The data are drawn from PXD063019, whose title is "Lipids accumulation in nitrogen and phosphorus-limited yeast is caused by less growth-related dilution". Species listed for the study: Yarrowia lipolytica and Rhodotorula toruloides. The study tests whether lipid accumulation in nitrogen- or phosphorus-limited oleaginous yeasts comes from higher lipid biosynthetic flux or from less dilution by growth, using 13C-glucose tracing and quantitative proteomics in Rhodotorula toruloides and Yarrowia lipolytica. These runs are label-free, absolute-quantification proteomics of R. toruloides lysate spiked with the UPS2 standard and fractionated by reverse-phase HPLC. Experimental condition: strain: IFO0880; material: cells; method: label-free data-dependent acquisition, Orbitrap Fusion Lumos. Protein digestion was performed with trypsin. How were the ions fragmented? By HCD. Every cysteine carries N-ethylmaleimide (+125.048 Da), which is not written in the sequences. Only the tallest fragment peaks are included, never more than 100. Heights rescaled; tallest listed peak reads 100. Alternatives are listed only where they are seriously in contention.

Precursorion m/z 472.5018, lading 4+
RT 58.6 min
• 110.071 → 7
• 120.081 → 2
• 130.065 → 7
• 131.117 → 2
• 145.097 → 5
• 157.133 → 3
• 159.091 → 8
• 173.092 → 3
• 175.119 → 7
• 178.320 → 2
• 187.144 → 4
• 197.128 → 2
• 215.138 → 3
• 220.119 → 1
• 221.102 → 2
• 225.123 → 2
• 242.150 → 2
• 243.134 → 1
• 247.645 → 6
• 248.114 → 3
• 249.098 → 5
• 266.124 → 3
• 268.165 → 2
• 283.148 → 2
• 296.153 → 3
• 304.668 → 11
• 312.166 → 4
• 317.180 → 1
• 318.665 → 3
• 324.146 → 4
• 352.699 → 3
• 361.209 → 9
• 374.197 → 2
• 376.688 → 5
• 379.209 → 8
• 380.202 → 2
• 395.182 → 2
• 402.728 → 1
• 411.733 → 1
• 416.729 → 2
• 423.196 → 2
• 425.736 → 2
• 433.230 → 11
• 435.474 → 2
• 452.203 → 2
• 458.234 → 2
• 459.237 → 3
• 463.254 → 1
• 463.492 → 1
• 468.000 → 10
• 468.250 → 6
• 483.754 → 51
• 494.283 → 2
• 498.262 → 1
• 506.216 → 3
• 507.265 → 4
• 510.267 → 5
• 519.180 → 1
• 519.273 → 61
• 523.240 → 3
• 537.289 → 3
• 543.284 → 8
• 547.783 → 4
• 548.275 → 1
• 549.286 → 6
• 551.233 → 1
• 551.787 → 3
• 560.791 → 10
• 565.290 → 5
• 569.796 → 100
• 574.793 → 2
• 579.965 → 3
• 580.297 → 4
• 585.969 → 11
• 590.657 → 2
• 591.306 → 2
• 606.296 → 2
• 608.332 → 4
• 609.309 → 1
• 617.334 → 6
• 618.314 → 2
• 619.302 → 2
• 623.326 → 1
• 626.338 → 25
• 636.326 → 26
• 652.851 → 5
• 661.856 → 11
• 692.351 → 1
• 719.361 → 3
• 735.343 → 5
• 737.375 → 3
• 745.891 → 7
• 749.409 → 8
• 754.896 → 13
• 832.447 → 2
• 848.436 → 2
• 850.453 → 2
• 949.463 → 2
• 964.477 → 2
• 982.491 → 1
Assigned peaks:
m/z 175.119: y1+
m/z 494.283: y3+
m/z 247.645: y3++
m/z 623.326: y4+
m/z 312.166: y4++
m/z 376.688: y5++
m/z 433.230: y6++
m/z 483.754: y7++
m/z 519.273: y8++
m/z 569.796: y9++
m/z 380.202: y9+++
m/z 626.338: y10++
m/z 661.856: y11++
m/z 754.896: y12++
m/z 549.286: y13+++
m/z 242.150: b2+
m/z 379.209: b3+
m/z 565.290: b4+
m/z 283.148: b4++
m/z 636.326: b5+
m/z 318.665: b5++
m/z 749.409: b6+
m/z 850.453: b7+
m/z 425.736: b7++
m/z 606.296: y4-NH3+
m/z 735.343: y5-NH3+
m/z 510.267: y8-H2O++
m/z 560.791: y9-H2O++
m/z 617.334: y10-H2O++
m/z 652.851: y11-H2O++
m/z 745.891: y12-H2O++
m/z 225.123: b2-NH3+
m/z 618.314: b5-H2O+
m/z 619.302: b5-NH3+
m/z 832.447: b7-H2O+
m/z 416.729: b7-H2O++
m/z 608.332: a5+
m/z 468.000: precursor-H2O++++
m/z 468.250: precursor-NH3++++
m/z 145.097: int(TA-CO)
m/z 173.092: int(TA)
m/z 187.144: int(LT-CO)
m/z 197.128: int(LT-H2O)
m/z 215.138: int(LT)
m/z 243.134: int(LE)
m/z 266.124: int(QH)
m/z 296.153: int(HW-CO)
m/z 324.146: int(HW)
m/z 395.182: int(HWA)
m/z 452.203: int(QHW)
m/z 523.240: int(QHWA)
m/z 110.071: imm(H)
m/z 159.091: imm(W)
Call: LQHWALTATLEEYRR - 0.99
Mods: none | Mass error: -0.9 ppm | Explained intensity: 77% | Residues the ladder does not order: L1-Q2, Y13-R14